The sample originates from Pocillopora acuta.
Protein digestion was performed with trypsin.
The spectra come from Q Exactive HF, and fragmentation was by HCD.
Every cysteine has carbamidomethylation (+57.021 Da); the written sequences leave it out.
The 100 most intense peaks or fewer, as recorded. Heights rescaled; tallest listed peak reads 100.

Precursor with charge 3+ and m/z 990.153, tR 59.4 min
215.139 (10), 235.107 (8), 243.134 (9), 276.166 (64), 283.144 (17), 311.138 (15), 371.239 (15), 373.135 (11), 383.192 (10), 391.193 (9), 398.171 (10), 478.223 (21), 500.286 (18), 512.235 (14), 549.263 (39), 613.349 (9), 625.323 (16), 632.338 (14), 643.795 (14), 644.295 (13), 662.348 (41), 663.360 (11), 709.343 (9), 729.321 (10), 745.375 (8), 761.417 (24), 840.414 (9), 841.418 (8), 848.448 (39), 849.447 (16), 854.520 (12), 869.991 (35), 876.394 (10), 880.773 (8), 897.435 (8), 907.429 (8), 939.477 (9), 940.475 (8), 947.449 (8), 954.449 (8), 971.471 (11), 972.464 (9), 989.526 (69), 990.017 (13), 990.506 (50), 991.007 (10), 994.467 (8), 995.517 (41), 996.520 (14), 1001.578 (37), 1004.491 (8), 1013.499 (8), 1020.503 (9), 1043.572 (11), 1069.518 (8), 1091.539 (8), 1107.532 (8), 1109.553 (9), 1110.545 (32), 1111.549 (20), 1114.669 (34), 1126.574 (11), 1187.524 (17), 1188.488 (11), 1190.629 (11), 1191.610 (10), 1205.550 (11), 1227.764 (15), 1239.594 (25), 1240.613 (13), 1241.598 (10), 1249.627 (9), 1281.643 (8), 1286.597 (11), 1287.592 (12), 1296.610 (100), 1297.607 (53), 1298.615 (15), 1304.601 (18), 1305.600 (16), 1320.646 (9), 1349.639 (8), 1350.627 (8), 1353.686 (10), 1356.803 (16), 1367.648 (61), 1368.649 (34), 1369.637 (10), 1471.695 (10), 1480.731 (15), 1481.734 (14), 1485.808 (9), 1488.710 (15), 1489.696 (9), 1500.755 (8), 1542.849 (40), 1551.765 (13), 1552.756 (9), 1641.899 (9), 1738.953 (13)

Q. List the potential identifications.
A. YFSPYAFNGGTVLAIAGEDFSVIASDTR 99%

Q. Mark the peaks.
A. 235.11 internal-FS; 276.17 y2; 283.14 a2; 311.14 b2; 373.14 internal-AGED; 391.19 y3; 398.17 b3; 478.22 y4; 549.26 y5; 662.35 y6; 729.32 b6; 761.42 y7; 848.45 y8; 849.45 y8 isotope; 876.39 b7; 995.52 y9; 996.52 y9 isotope; 1110.55 y10; 1111.55 y10 isotope; 1187.52 b11-H2O; 1239.59 y11; 1286.60 b12-H2O; 1287.59 b12-H2O isotope; 1296.61 y12; 1297.61 y12 isotope; 1298.62 y12 2nd isotope; 1304.60 b12; 1305.60 b12 isotope; 1349.64 y13-H2O; 1350.63 y13-NH3; 1367.65 y13; 1368.65 y13 isotope; 1471.70 b14-NH3; 1480.73 y14; 1481.73 y14 isotope; 1488.71 b14; 1551.77 y15; 1552.76 y15 isotope

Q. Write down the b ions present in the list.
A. b2, b3, b6, b7, b12 and b14.

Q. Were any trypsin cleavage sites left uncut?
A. No missed cleavages.

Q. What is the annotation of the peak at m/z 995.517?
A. m/z 995.517 corresponds to y9, i.e. the last 9 residues (FSVIASDTR), charge 1+.